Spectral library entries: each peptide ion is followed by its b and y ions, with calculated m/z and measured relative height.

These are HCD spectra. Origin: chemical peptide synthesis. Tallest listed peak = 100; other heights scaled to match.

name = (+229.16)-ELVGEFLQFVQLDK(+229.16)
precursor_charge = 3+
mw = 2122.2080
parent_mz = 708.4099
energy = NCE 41
> 359.213 13.0 = b1
> 376.276 57.0 = y1
> 472.297 17.0 = b2
> 491.303 47.0 = y2
> 571.365 27.0 = b3
> 604.387 34.0 = y3
> 628.387 19.0 = b4
> 732.445 30.0 = y4
> 757.429 100.0 = b5
> 831.514 13.0 = y5
> 904.498 83.0 = b6
> 978.582 6.0 = y6
> 1017.582 23.0 = b7
> 1145.640 15.0 = b8

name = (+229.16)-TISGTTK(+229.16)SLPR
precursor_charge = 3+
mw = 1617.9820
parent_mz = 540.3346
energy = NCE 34
> 175.119 61.2 = y1
> 272.172 48.2 = y2
> 331.218 50.6 = b1
> 385.256 9.4 = y3
> 415.276 8.2 = y5^2
> 444.302 22.4 = b2
> 465.800 10.6 = y6^2
> 472.288 9.4 = y4
> 531.334 23.5 = b3
> 544.835 21.2 = y8^2
> 574.358 42.4 = b7^2
> 588.355 56.5 = b4
> 617.874 100.0 = b8^2
> 644.893 40.0 = y10^2
> 674.416 90.6 = b9^2
> 689.403 8.2 = b5
> 722.942 34.1 = b10^2

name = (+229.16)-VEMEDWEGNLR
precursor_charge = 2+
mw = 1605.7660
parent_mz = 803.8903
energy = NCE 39
> 175.119 49.0 = y1
> 288.203 11.0 = y2
> 329.239 39.0 = b1
> 402.246 3.0 = y3
> 458.281 47.0 = b2
> 459.267 63.0 = y4
> 588.310 6.0 = y5
> 589.322 17.0 = b3
> 718.364 19.0 = b4
> 774.389 100.0 = y6
> 833.391 93.0 = b5
> 889.416 15.0 = y7
> 1018.459 7.0 = y8
> 1019.471 18.0 = b6
> 1148.513 12.0 = b7
> 1149.499 18.0 = y9
> 1205.535 7.0 = b8
> 1278.542 20.0 = y10
> 1319.578 8.0 = b9

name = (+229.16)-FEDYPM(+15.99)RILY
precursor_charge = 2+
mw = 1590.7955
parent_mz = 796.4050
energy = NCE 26
> 295.165 3.0 = y2
> 377.239 5.0 = b1
> 506.281 9.0 = b2
> 564.350 1.0 = y4
> 592.784 8.0 = b7^2
> 621.308 100.0 = b3
> 649.326 5.0 = b8^2
> 705.868 19.0 = b9^2
> 784.371 24.0 = b4
> 808.439 6.0 = y6
> 971.502 45.0 = y7
> 1028.460 2.0 = b6
> 1086.529 4.0 = y8
> 1215.571 3.0 = y9

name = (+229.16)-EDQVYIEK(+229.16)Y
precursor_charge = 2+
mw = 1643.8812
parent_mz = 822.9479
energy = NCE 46
> 359.213 21.0 = b1
> 474.240 100.0 = b2
> 539.339 11.0 = y2
> 602.298 72.0 = b3
> 668.382 7.0 = y3
> 701.367 30.0 = b4
> 781.466 5.0 = y4
> 864.430 16.0 = b5
> 944.529 3.0 = y5
> 977.514 3.0 = b6
> 1106.557 1.0 = b7

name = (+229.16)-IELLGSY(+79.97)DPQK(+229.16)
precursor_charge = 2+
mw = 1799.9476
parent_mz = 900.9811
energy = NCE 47
> 343.254 44.0 = b1
> 376.276 42.0 = y1
> 472.297 100.0 = b2
> 504.334 11.0 = y2
> 585.381 28.0 = b3
> 601.387 46.0 = y3
> 698.465 8.0 = b4
> 716.414 1.0 = y4
> 755.486 5.0 = b5
> 842.518 2.0 = b6

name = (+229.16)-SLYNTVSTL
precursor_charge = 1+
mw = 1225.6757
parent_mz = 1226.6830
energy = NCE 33
> 233.150 1.0 = y2
> 317.202 34.0 = b1
> 430.286 62.0 = b2
> 593.350 58.0 = b3
> 707.393 73.0 = b4
> 808.440 100.0 = b5
> 907.509 61.0 = b6
> 994.541 41.0 = b7
> 1095.588 11.0 = b8

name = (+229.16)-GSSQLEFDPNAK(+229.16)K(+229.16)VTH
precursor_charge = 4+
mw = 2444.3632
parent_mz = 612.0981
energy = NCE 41
> 129.066 5.0 = y2^2
> 156.077 41.0 = y1
> 257.124 12.0 = y2
> 287.192 6.0 = b1
> 374.224 17.0 = b2
> 419.268 1.0 = y7^3
> 451.619 7.0 = y8^3
> 461.256 37.0 = b3
> 535.858 5.0 = y5^2
> 571.377 7.0 = y6^2
> 589.314 100.0 = b4
> 628.398 8.0 = y7^2
> 676.924 51.0 = y8^2
> 702.398 21.0 = b5
> 713.451 4.0 = y4
> 730.423 1.0 = b14^3
> 734.438 3.0 = y9^2
> 807.972 4.0 = y10^2
> 831.441 15.0 = b6
> 872.493 1.0 = y11^2
> 1093.536 5.0 = b8

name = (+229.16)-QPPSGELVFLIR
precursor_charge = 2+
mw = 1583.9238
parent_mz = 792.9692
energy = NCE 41
> 175.119 49.0 = y1
> 288.203 7.0 = y2
> 358.229 100.0 = b1
> 401.287 7.0 = y3
> 455.282 6.0 = b2
> 548.355 13.0 = y4
> 565.832 6.0 = y10^2
> 614.358 11.0 = y11^2
> 639.366 4.0 = b4
> 647.424 10.0 = y5
> 696.388 5.0 = b5
> 760.508 22.0 = y6
> 825.430 29.0 = b6
> 889.551 4.0 = y7
> 938.514 18.0 = b7
> 946.572 14.0 = y8
> 1033.604 27.0 = y9
> 1037.583 10.0 = b8
> 1130.657 38.0 = y10
> 1184.651 4.0 = b9
> 1227.710 85.0 = y11

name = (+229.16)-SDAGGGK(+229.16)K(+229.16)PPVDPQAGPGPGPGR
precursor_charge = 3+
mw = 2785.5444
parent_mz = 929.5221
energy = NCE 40
> 175.119 3.0 = y1
> 317.202 3.0 = b1
> 329.193 2.0 = y3
> 386.215 1.0 = y4
> 432.229 13.0 = b2
> 483.267 4.0 = y5
> 503.266 2.0 = b3
> 516.298 2.0 = b7^2
> 540.289 2.0 = y6
> 560.288 2.0 = b4
> 617.309 1.0 = b5
> 637.342 6.0 = y7
> 674.331 2.0 = b6
> 694.363 3.0 = y8
> 694.927 10.0 = b8^2
> 699.860 1.0 = y15^2
> 765.400 4.0 = y9
> 841.514 3.0 = b11^2
> 899.027 23.0 = b12^2
> 990.512 100.0 = y11
> 1031.589 7.0 = b7
> 1105.538 3.0 = y12
> 1301.660 3.0 = y14
> 1398.712 7.0 = y15

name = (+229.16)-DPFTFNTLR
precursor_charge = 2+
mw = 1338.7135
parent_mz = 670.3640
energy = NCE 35
> 175.119 32.0 = y1
> 288.203 4.0 = y2
> 345.197 100.0 = b1
> 389.251 2.0 = y3
> 442.250 2.0 = b2
> 503.294 3.0 = y4
> 589.318 10.0 = b3
> 650.362 5.0 = y5
> 690.366 17.0 = b4
> 751.410 6.0 = y6
> 837.434 11.0 = b5
> 898.478 4.0 = y7
> 951.477 16.0 = b6
> 995.531 97.0 = y8
> 1052.525 7.0 = b7
> 1165.609 4.0 = b8

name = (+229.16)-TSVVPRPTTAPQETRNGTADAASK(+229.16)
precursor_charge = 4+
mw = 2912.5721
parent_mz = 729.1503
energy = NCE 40
> 331.218 19.2 = b1
> 376.276 34.6 = y1
> 418.250 23.1 = b2
> 435.274 34.6 = b6^2
> 463.308 38.5 = y2
> 517.318 61.5 = b3
> 534.345 34.6 = y3
> 584.848 11.5 = b9^2
> 605.382 100.0 = y4
> 616.387 88.5 = b4
> 617.681 3.8 = b15^3
> 620.367 42.3 = b10^2
> 660.857 73.1 = y11^2
> 708.385 7.7 = b18^3
> 720.409 26.9 = y5
> 732.064 3.8 = b19^3
> 732.922 30.8 = b12^2
> 766.738 7.7 = y20^3
> 770.406 73.1 = b20^3
> 789.408 7.7 = y13^2
> 791.446 23.1 = y6
> 797.444 57.7 = b13^2
> 837.934 38.5 = y14^2
> 847.967 7.7 = b14^2
> 861.794 11.5 = y23^3
> 873.453 15.4 = y15^2
> 892.494 7.7 = y7
> 923.976 15.4 = y16^2
> 949.515 15.4 = y8
> 974.500 11.5 = y17^2
> 1023.027 46.1 = y18^2
> 1063.558 11.5 = y9
> 1155.106 11.5 = b20^2
> 1292.188 7.7 = y23^2

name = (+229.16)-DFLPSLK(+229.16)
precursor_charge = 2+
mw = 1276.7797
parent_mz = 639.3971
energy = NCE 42
> 337.226 1.0 = y4^2
> 345.197 100.0 = b1
> 376.276 23.0 = y1
> 489.360 9.0 = y2
> 492.266 27.0 = b2
> 576.392 6.0 = y3
> 605.350 13.0 = b3
> 673.445 46.0 = y4
> 786.529 6.0 = y5
> 789.434 3.0 = b5
> 902.518 2.0 = b6
> 933.597 11.0 = y6